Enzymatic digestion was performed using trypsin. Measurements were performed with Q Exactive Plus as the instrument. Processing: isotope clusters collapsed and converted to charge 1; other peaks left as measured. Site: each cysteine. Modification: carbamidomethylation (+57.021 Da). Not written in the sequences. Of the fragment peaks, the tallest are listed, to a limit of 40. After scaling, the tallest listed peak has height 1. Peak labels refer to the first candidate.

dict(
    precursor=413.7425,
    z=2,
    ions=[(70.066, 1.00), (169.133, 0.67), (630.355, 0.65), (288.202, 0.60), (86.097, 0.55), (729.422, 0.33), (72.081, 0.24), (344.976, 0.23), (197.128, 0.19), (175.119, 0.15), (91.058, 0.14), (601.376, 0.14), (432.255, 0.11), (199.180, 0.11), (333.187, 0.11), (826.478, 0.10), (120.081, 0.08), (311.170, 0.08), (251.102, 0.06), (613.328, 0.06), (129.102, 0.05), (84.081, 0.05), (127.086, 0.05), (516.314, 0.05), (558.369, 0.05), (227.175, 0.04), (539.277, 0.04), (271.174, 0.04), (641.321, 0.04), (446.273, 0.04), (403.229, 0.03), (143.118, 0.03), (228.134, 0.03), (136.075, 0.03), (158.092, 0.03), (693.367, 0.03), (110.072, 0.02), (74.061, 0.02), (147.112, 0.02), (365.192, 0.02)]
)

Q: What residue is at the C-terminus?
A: Arginine [R].

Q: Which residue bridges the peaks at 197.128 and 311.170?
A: The distance between the peaks is 114.042, which fits the residue mass of asparagine (N), 114.043.

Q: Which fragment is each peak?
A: 175.119 (y1 +R), 288.202 (y2 +L), 403.229 (y3 +D), 516.314 (y4 +L), 630.355 (y5 +N), 729.422 (y6 +V), 197.128 (b2 +PV), 311.170 (b3 +N), 539.277 (b5 +LD), 158.092 (y1-NH3), 271.174 (y2-NH3), 613.328 (y5-NH3), 169.133 (a2), 826.478 (parent), 228.134 (int. NL), 70.066 (Imm-P), 72.081 (Imm-V), 86.097 (Imm-L/I)

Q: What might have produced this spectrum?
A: PVNLDLR
Assignment confidence: 95%